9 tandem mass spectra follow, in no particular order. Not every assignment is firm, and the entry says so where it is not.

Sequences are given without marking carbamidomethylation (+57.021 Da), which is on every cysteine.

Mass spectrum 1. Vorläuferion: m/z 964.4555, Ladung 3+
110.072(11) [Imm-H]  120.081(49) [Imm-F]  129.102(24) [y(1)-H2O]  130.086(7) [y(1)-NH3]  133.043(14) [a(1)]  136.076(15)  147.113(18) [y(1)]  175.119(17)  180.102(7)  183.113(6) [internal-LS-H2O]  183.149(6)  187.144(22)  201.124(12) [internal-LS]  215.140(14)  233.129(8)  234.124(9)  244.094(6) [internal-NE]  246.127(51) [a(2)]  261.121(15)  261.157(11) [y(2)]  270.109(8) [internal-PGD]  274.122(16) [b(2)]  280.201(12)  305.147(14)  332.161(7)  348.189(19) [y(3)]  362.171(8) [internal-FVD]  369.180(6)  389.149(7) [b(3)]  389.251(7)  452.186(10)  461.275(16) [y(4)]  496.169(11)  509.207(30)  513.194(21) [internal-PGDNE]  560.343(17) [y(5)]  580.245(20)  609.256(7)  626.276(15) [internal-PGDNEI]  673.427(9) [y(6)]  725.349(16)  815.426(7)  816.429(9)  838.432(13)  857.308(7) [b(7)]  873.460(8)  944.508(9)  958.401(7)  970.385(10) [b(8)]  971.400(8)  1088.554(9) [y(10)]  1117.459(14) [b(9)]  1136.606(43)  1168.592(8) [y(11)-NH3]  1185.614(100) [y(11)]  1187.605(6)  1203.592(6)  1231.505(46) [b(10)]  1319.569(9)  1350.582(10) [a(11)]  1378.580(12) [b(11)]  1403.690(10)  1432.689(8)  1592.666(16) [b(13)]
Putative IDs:
- CLDEDSHLFNFVDIPGDNEIVLSNK at M+1, probability 99%

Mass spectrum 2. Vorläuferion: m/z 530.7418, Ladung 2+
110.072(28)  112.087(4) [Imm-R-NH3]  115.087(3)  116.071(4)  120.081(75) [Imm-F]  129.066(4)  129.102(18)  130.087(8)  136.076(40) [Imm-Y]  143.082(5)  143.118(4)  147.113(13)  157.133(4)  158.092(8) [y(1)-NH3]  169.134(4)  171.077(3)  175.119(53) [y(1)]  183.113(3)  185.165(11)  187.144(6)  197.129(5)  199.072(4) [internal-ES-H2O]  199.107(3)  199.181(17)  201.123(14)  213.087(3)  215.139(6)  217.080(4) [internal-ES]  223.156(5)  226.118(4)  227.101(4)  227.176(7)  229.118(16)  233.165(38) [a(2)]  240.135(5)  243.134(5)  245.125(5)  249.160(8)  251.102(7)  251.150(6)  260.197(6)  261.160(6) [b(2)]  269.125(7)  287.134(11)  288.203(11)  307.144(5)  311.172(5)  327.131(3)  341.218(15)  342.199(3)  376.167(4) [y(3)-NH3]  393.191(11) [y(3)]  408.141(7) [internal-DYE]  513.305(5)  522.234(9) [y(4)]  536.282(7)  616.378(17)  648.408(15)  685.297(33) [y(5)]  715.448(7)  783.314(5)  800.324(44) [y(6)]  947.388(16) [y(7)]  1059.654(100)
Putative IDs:
- IFDYESMR, probability 99%

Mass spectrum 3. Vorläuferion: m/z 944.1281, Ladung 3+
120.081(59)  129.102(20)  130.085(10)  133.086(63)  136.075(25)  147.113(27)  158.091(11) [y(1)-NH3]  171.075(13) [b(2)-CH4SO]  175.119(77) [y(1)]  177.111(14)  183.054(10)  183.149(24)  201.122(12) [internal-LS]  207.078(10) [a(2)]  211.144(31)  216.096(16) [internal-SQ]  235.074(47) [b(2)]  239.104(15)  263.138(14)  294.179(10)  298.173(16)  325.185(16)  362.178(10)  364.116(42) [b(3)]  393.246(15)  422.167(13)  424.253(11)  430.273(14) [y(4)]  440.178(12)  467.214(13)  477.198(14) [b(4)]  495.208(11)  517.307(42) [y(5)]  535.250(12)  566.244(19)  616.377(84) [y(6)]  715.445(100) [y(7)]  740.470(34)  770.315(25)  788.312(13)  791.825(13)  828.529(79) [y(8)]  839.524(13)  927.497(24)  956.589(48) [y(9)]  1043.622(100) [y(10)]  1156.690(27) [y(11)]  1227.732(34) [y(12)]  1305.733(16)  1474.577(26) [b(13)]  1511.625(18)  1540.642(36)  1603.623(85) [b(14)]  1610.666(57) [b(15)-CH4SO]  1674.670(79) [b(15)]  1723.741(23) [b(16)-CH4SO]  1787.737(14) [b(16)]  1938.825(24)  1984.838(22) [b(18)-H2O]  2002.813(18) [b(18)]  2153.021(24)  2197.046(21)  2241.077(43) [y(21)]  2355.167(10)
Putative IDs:
- M[Oxidation]SELLGLSETETEEALSQLVVSGVVR + a calcium ion in place of two protons (+37.947 Da) (site open), probability 90%

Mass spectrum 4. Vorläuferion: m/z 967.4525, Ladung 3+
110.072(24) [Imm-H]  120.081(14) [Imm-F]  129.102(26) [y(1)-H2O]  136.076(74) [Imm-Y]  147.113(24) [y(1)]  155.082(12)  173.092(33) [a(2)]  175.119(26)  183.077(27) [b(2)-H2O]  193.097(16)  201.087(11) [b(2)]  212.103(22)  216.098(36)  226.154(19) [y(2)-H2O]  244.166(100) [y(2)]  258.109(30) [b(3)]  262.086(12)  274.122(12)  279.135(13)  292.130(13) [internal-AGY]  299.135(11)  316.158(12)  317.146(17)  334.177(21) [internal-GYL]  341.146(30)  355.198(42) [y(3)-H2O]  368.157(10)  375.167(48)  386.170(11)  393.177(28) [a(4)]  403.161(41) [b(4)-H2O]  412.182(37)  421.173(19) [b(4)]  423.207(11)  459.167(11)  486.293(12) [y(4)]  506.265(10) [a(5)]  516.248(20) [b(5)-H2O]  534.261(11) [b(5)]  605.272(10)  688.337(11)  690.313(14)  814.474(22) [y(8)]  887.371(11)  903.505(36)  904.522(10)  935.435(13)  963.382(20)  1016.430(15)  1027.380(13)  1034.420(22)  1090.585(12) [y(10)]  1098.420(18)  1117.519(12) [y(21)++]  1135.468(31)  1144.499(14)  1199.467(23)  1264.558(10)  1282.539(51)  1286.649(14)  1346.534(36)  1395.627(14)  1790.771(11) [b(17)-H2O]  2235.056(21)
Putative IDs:
- EAGYLMPAHHGQGSDEQFEGATVIEPK at M+2, probability 90%

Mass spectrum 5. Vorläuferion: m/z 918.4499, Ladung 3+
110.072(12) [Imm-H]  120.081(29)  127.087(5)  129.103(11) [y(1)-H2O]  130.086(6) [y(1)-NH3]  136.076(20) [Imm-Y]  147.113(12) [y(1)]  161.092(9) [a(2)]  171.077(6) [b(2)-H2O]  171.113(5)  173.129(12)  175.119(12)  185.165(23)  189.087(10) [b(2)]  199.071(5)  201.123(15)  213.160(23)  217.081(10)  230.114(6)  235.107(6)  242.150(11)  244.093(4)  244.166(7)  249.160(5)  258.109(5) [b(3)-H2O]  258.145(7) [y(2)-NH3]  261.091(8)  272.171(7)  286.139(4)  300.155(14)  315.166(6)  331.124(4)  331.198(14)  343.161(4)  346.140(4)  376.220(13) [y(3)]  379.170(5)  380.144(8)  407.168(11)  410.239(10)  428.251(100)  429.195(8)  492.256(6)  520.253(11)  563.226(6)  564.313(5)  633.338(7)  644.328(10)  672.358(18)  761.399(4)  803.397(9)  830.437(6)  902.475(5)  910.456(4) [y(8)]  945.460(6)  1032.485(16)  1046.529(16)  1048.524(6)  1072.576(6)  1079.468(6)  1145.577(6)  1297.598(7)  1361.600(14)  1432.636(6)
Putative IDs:
- TSSEYIPGDHILQTADNGSNYITQK at M+1, probability 45%
- TSSEYIPGDHILQTADN[Deamidated]GSNYITQK, probability 10%
- something unlisted, probability 45%
Either deamidation, or the instrument picked a heavier isotope.

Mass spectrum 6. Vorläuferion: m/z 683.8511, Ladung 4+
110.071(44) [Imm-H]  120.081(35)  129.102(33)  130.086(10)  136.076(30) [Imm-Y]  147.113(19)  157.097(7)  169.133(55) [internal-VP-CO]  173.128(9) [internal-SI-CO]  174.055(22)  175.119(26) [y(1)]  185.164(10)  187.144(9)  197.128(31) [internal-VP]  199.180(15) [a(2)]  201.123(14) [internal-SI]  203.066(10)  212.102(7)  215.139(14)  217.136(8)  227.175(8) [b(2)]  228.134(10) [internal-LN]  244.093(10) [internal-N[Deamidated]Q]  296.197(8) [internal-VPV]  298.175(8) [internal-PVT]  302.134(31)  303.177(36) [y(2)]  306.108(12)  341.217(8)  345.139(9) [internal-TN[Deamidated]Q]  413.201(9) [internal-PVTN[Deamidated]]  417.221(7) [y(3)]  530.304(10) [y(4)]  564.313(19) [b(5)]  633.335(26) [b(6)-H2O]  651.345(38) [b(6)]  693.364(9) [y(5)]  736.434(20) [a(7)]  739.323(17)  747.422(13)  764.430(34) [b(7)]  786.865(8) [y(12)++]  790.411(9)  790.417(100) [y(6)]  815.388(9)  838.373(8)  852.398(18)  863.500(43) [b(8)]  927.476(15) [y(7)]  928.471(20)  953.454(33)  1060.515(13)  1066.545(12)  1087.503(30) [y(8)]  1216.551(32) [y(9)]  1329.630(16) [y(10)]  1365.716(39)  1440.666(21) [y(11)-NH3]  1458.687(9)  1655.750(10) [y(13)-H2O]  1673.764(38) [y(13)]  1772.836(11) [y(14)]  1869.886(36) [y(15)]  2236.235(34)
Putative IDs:
- LLEHASIVPVTN[Deamidated]QIECHPYLNQR, probability 95%

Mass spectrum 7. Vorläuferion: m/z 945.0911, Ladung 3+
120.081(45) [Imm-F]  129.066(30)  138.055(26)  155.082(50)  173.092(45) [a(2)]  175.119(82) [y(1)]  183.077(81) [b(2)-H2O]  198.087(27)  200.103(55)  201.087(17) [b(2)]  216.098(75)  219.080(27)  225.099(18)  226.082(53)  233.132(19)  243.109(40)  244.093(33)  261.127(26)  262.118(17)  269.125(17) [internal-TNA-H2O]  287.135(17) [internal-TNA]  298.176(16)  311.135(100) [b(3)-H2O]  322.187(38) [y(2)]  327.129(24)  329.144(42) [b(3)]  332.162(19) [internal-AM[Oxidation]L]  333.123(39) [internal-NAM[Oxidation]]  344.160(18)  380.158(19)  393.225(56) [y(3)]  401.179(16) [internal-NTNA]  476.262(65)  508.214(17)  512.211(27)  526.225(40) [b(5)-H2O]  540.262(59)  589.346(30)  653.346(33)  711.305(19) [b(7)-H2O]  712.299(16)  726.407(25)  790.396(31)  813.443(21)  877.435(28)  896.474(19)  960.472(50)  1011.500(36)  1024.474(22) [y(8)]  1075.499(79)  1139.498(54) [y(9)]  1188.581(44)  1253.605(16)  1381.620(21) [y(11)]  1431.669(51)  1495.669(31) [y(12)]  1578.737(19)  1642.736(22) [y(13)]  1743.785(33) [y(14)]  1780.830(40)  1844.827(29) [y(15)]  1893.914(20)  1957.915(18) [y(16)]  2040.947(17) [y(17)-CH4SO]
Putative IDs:
- EAQNTNAM[Oxidation]LTTFNEIDM[Dioxidation]SHIMAFR, probability 45%
- EAQNTNAM[Oxidation]LTTFNEIDMSHIM[Dioxidation]AFR, probability 45%
The fragments leave the site open.

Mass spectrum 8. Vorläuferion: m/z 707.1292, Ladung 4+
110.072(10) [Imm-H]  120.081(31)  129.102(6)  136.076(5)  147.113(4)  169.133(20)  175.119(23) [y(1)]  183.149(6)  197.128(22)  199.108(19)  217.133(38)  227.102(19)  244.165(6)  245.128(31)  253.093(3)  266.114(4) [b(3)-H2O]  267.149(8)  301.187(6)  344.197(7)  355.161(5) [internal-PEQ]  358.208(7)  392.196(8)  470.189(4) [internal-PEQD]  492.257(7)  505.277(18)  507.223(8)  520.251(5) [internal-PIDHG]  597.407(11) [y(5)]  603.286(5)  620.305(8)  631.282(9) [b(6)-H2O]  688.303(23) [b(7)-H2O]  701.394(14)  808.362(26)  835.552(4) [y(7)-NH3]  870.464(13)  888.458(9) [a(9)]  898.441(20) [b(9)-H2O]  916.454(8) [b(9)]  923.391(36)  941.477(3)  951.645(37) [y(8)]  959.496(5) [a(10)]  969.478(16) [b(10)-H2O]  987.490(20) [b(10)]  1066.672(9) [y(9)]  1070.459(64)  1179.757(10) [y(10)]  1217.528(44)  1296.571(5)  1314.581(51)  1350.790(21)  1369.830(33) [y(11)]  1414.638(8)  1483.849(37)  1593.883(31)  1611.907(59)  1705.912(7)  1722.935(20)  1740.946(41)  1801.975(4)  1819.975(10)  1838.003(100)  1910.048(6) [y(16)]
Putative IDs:
- EGPIDHGPIAPEQDW[Trp->Kynurenin]LDVVRPIIVR, probability 40%
- something unlisted, probability 60%

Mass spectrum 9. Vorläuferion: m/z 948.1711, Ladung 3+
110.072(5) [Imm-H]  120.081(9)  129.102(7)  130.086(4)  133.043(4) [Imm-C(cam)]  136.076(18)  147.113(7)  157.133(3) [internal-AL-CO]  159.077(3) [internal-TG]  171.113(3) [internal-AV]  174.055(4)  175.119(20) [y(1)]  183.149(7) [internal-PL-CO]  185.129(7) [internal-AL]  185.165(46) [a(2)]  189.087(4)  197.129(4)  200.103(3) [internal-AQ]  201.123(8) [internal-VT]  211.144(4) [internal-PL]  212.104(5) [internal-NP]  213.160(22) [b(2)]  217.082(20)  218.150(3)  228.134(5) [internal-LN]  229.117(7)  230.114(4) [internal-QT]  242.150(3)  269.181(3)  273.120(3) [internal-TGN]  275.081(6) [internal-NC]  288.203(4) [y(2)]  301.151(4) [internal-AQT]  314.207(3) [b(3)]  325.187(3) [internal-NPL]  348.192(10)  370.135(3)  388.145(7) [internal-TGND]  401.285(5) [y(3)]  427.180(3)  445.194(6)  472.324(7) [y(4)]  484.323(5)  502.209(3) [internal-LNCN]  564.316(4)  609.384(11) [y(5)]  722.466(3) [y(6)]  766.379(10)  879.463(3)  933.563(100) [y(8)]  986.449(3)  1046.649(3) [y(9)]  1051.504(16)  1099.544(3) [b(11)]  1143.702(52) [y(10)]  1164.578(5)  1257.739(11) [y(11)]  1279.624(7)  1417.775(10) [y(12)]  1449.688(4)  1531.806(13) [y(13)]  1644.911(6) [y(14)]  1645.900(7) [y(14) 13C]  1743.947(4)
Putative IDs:
- IVTGNDAQTQAVLNCNPLPNLHALLR, probability 99%

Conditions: The study covers Spodoptera frugiperda and Trichoplusia ni. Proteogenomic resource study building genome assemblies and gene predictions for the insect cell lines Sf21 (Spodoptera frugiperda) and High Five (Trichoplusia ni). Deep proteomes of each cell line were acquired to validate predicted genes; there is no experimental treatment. The digestion used trypsin. Where isotope peaks gave a fragment's charge, it was converted to its singly charged m/z.